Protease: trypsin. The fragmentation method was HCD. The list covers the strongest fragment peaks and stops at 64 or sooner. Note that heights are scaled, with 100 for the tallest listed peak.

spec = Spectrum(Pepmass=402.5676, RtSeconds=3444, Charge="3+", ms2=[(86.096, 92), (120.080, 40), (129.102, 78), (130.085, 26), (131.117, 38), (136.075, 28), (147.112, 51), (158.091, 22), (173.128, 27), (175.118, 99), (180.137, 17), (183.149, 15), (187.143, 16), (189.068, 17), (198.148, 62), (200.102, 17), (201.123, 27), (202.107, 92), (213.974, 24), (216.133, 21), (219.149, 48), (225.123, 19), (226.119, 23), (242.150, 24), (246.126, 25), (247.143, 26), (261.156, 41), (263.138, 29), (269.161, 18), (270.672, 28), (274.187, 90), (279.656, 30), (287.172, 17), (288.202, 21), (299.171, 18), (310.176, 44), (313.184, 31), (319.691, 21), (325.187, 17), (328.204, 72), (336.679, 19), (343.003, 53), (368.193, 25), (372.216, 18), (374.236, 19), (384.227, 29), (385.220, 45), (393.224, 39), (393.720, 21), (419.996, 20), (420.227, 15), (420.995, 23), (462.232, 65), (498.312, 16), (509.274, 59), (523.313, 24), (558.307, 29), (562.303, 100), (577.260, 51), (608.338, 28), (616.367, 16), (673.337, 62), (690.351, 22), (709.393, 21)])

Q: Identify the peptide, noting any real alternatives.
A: SKAPITVAQYK
Estimated probability: 0.99

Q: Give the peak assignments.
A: 86.096 immonium L/I | 129.102 y1-H2O | 509.274 y4 | 147.112 y1 | 310.176 y2 | 384.227 b4 | 608.338 y5 | 136.075 immonium Y | 130.085 y1-NH3 | 709.393 y6 | 216.133 b2 | 269.161 b3-H2O | 287.172 b3 | 420.227 y3-H2O

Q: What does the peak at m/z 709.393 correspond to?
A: The ion y6 accounts for m/z 709.393: the last 6 residues (TVAQYK), charge 1+.

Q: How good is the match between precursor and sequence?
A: Theoretical m/z 402.5678; mass error -0.5 ppm.

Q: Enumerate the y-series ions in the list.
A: y1, y2, y4, y5 and y6.